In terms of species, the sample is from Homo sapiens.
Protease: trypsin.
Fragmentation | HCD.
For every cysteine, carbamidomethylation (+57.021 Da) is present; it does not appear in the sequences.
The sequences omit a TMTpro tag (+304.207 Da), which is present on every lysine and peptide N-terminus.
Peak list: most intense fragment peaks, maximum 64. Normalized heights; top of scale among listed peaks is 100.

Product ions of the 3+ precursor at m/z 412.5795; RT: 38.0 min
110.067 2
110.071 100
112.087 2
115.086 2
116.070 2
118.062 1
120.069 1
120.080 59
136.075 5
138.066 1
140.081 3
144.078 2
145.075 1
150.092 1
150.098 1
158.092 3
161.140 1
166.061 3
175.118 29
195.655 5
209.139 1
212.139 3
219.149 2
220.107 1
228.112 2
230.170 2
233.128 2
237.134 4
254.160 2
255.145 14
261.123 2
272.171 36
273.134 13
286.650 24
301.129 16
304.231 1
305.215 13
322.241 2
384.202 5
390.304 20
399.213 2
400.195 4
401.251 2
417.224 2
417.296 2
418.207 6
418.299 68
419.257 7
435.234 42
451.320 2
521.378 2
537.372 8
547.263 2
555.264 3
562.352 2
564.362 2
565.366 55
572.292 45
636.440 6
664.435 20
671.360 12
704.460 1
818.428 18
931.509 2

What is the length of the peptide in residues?
Number of residues: 7.

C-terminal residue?
Arginine, R.

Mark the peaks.
175.118 is y(1) +R | 272.171 is y(2) +P | 435.234 is y(3) +Y | 572.292 is y(4) +H | 286.650 is y(4)²⁺ | 671.360 is y(5) +V | 818.428 is y(6) +F | 418.299 is b(1) +I | 565.366 is b(2) +F | 664.435 is b(3) +V | 401.251 is b(4)²⁺ +H | 158.092 is y(1)-NH3 | 254.160 is y(2)-H2O | 255.145 is y(2)-NH3 | 417.224 is y(3)-H2O | 418.207 is y(3)-NH3 | 555.264 is y(4)-NH3 | 390.304 is a(1) | 537.372 is a(2) | 636.440 is a(3) | 209.139 is VH-CO internal | 233.128 is YP-CO internal | 237.134 is VH internal | 261.123 is YP internal | 273.134 is HY-CO internal | 301.129 is HY internal | 384.202 is FVH internal | 400.195 is VHY internal | 547.263 is FVHY internal | 110.071 is H immonium | 112.087 is R-NH3 immonium | 120.080 is F immonium | 136.075 is Y immonium | 305.215 is tag ion

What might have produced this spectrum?
* IFVHYPR	almost certain

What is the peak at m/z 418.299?
The annotation at m/z 418.299 is b(1), which stands for the first residue (I), charge 1+.

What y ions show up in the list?
y1, y2, y3, y4, y5 and y6.

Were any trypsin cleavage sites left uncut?
There are none.